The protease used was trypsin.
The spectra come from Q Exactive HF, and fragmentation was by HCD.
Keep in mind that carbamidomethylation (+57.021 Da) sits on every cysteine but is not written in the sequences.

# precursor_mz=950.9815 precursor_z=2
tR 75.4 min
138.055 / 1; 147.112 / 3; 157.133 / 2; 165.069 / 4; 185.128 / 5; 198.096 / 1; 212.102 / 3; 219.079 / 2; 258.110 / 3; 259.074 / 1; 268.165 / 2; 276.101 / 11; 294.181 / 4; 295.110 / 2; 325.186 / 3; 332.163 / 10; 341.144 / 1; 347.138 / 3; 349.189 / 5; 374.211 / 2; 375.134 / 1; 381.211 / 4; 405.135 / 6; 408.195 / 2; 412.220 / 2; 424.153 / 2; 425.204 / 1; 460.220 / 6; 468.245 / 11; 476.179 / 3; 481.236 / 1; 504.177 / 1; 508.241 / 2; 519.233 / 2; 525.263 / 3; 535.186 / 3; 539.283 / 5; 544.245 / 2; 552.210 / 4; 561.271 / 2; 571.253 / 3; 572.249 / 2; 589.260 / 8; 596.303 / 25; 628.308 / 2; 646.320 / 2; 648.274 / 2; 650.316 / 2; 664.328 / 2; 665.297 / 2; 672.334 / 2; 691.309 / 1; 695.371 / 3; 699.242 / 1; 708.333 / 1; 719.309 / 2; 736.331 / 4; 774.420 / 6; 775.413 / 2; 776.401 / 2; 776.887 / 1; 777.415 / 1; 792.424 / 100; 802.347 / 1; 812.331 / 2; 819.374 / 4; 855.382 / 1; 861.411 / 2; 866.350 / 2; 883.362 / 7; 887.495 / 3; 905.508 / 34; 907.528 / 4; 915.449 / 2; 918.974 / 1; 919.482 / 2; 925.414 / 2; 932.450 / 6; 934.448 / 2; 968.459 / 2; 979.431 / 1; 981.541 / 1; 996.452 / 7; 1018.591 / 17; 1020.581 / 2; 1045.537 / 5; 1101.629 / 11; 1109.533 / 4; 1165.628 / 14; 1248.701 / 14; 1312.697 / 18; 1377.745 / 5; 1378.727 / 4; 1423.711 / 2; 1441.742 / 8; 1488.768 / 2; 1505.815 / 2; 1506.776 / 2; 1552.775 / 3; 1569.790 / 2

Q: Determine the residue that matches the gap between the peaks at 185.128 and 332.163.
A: Difference 147.035, in line with methionine (M) with oxidation (residue mass 147.035).

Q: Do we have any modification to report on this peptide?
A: Yes. The peptide carries the following: oxidation on M3 and oxidation on M7.

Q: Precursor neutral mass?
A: A neutral mass of 1899.948 Da follows from (m/z − 1.00728) × 2.

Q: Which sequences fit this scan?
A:
1) LAM(+15.99)QEFM(+15.99)ILPVGASSFK, almost certain

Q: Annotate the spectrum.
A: y1 147.112; a2 157.133; b2 185.128; internal AM(+15.99) 219.079; internal QE 258.110; b3-64 268.165; internal M(+15.99)Q 276.101; y2 294.181; internal FM(+15.99) 295.110; internal PVGA 325.186; b3 332.163; internal AM(+15.99)Q 347.138; internal M(+15.99)IL 374.211; y3 381.211; internal FM(+15.99)I 408.195; internal PVGAS 412.220; internal EFM(+15.99) 424.153; b4 460.220; y4 468.245; internal AM(+15.99)QE 476.179; b5-64 525.263; y5 539.283; internal M(+15.99)QEF 552.210; a5 561.271; b5-18 571.253; b5 589.260; y6 596.303; b6-64 672.334; y7 695.371; a6 708.333; b6-17 719.309; b6 736.331; y8-18 774.420; y14-18^2 776.401; y14-17^2 776.887; y8 792.424; b7-64 819.374; b7-17 866.350; b7 883.362; y9-18 887.495; y9 905.508; b8-64 932.450; a8 968.459; b8-17 979.431; b8 996.452; y10 1018.591; b9-64 1045.537; y11-64 1101.629; b9 1109.533; y11 1165.628; y12-64 1248.701; y12 1312.697; y13-64 1377.745; y13-18 1423.711; y13 1441.742; y14-17 1552.775; y14 1569.790

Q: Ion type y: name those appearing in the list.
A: y1, y2, y3, y4, y5, y6, y7, y8, y9, y10, y11, y12, y13 and y14.

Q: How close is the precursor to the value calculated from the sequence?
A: The theoretical m/z is 950.9810, which gives an error of +0.5 ppm.

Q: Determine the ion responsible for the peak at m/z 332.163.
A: The peak at m/z 332.163 is the ion b3, which here means the first 3 residues (LAM), charge 1+.

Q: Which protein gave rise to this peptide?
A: Beta-enolase (Eno3, P21550), residues 163 to 179.